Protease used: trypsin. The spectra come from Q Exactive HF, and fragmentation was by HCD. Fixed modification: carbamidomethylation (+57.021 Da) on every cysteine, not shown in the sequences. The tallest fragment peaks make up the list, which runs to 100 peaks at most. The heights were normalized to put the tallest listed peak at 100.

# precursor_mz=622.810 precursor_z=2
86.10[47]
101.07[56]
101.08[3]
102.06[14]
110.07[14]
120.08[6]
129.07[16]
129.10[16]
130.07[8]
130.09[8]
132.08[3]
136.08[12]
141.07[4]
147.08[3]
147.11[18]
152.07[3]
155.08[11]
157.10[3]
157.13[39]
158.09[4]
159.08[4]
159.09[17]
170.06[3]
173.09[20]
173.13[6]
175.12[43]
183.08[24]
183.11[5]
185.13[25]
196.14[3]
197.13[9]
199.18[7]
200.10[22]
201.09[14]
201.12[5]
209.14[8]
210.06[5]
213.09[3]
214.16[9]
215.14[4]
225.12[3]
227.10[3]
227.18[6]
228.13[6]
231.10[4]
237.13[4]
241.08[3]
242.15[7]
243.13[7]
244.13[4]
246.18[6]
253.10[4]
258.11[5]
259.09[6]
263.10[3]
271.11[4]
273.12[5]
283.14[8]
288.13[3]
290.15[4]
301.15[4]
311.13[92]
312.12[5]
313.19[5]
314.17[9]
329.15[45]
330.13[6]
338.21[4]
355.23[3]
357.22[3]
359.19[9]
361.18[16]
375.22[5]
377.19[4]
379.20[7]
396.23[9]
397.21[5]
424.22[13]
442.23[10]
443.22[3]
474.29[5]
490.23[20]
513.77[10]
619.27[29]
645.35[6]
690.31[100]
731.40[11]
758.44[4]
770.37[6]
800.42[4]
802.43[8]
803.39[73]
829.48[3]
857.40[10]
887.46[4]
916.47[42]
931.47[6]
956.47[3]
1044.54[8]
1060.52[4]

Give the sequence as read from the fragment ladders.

The precursor has m/z 622.810 and charge 2+, which gives a neutral mass of 1243.605 Da.

From the C-terminus, the y series, with water plus one proton (19.018) as its origin:
y1 175.12: +156.10 = R
y2 290.15: +115.03 = D
y3 361.18: +71.03 = A
y4 490.23: +129.05 = E
y5 619.27: +129.04 = E
y6 690.31: +71.04 = A
y7 803.39: +113.08 = L/I
y8 916.47: +113.08 = L/I
y9 1044.54: +128.07 = Q
Gap from the last y ion to MH+: 200.07 = possibly A + E

Beginning at a proton (1.007), read the b ions from the N-terminus:
b2 201.09: +200.08 = possibly A + E
b3 329.15: +128.06 = Q
b4 442.23: +113.08 = L/I

Result: [200.08 Da]QLLAEEADR, incomplete where a mass is shown. Read L as L or I.

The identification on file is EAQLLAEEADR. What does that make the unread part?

- EA: calculated 200.080, observed 200.08
Calculated mass 1243.604 Da; observed 1243.605 Da.

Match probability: 99%
Annotated peaks: 690.31 -> y6, 311.13 -> b3-H2O, 803.39 -> y7, 101.07 -> immonium Q, 86.10 -> immonium L/I, 329.15 -> b3, 175.12 -> y1, 916.47 -> y8, 157.13 -> internal LA-CO, 619.27 -> y5, 185.13 -> internal LA, 183.08 -> b2-H2O, 200.10 -> internal AQ, 490.23 -> y4, 173.09 -> a2, 361.18 -> y3, 201.09 -> b2, 102.06 -> a1, 424.22 -> b4-H2O, 442.23 -> b4, 513.77 -> y9-H2O^2+, 214.16 -> internal QL-CO, 314.17 -> internal LAE, 1044.54 -> y9, 242.15 -> internal QL, 199.18 -> internal LL-CO, 227.18 -> internal LL, 330.13 -> internal AEE, 259.09 -> internal EE, 313.19 -> internal AQL, 312.12 -> b3-NH3, 273.12 -> y2-NH3, 231.10 -> internal EE-CO, 290.15 -> y2, 301.15 -> a3, 158.09 -> y1-NH3, 355.23 -> internal QLL